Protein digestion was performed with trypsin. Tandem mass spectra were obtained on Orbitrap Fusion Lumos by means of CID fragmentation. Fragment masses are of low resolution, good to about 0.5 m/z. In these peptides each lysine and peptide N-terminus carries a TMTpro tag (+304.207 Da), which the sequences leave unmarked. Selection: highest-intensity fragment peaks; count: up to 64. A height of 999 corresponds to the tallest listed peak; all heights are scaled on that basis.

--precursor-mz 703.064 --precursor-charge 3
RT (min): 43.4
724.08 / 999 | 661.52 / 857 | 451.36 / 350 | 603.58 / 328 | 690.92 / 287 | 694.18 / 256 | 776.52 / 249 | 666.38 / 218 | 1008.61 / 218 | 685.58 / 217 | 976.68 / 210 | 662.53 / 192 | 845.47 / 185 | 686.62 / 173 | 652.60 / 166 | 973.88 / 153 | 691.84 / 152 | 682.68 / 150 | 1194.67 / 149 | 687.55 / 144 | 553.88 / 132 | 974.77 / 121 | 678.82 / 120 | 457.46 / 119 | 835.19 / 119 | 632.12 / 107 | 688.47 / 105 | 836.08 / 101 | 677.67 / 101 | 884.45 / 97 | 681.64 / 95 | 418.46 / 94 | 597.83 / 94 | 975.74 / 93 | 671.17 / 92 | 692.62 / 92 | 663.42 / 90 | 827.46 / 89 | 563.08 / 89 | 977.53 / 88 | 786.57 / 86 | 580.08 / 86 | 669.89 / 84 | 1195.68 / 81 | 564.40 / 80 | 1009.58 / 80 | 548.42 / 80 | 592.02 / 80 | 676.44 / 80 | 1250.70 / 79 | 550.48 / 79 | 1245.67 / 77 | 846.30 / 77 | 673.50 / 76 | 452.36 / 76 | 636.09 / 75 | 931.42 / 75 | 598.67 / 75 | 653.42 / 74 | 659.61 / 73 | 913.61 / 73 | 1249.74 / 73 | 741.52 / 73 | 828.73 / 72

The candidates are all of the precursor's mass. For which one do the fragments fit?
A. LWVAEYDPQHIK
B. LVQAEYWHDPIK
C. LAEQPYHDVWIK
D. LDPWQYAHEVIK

Result: B, LVQAEYWHDPIK. Matches (b and y ions) = 5 for A, 15 for B, 6 for C and 6 for D.

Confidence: firm
Peak labels:
m/z 418.46: b1
m/z 451.36: y1
m/z 452.36: y1 13C
m/z 457.46: y5 2+
m/z 550.48: y6 2+
m/z 564.40: y2
m/z 597.83: b7 2+
m/z 632.12: y7 2+
m/z 661.52: y3
m/z 662.53: y3 13C
m/z 666.38: b8 2+
m/z 724.08: b9 2+
m/z 776.52: y4
m/z 845.47: b5 or y11 2+
m/z 913.61: y5
m/z 1008.61: b6
m/z 1009.58: b6 13C
m/z 1194.67: b7
m/z 1195.68: b7 13C
m/z 1245.67: y7-NH3